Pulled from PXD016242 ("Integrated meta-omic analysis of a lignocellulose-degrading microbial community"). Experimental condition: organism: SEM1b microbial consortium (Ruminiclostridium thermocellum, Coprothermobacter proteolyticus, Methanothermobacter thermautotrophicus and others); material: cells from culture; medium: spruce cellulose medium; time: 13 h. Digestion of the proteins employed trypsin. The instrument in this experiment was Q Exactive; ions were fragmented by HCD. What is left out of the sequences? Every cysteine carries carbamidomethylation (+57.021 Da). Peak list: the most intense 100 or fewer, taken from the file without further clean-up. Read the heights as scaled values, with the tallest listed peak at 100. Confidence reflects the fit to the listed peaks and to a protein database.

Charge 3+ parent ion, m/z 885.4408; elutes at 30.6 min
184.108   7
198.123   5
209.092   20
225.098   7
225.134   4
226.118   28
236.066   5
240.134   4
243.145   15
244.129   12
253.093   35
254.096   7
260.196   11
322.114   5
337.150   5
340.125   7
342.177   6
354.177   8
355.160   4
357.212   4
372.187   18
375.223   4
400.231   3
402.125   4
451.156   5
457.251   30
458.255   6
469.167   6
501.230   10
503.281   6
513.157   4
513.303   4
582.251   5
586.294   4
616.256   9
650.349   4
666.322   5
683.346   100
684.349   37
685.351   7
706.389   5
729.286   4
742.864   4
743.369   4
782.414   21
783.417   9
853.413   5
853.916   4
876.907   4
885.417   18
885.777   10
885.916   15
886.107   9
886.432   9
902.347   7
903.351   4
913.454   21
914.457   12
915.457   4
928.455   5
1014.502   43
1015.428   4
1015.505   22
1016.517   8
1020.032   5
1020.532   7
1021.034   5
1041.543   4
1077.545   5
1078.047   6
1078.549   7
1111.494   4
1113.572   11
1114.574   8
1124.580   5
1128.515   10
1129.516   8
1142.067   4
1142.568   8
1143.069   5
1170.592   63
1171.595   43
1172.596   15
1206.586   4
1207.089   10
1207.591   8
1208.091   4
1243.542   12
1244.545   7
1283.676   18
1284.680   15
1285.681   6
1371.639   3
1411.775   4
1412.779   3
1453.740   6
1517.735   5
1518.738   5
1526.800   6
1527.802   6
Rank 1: NKEEN[Deamidated]GNDLIDKIGVTMVPEGPAGR 99%
Elemental formula: C111H184N32O41S
Calculated monoisotopic mass: 2653.3017 Da
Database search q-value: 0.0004
Protein match: Extracellular solute-binding protein family 1 (Cthe_1020, A3DE73)
Protein positions: 304-328
Observed mass: 2653.301 Da
Fragment matches:
225.134	b2-H2O
226.118	b2-NH3
243.145	b2
244.129	int. DK
342.177	y7²⁺
354.177	b3-H2O
355.160	b3-NH3
357.212	int. IDK
372.187	b3
400.231	y4
402.125	int. N[Deamidated]GND
457.251	y5
458.255	y5 isotope
501.230	b4
586.294	y6
616.256	b5
666.322	y7-NH3
683.346	y7
684.349	y7 isotope
685.351	y7 2nd isotope
706.389	y14²⁺
742.864	b13²⁺
743.369	b13²⁺ isotope
782.414	y8
783.417	y8 isotope
902.347	b8
903.351	b8 isotope
913.454	y9
914.457	y9 isotope
915.457	y9 2nd isotope
1014.502	y10
1015.428	b9
1015.505	y10 isotope
1020.032	y20²⁺
1020.532	y20²⁺ isotope
1021.034	y20²⁺ 2nd isotope
1077.545	y21²⁺
1078.047	y21²⁺ isotope
1078.549	y21²⁺ 2nd isotope
1111.494	b10-NH3
1113.572	y11
1114.574	y11 isotope
1128.515	b10
1129.516	b10 isotope
1142.067	y22²⁺
1142.568	y22²⁺ isotope
1143.069	y22²⁺ 2nd isotope
1170.592	y12
1171.595	y12 isotope
1172.596	y12 2nd isotope
1206.586	y23²⁺
1207.089	y23²⁺ isotope
1207.591	y23²⁺ 2nd isotope
1208.091	y23²⁺ 3rd isotope
1243.542	b11
1244.545	b11 isotope
1283.676	y13
1284.680	y13 isotope
1285.681	y13 2nd isotope
1371.639	b12
1411.775	y14
1412.779	y14 isotope
1526.800	y15
1527.802	y15 isotope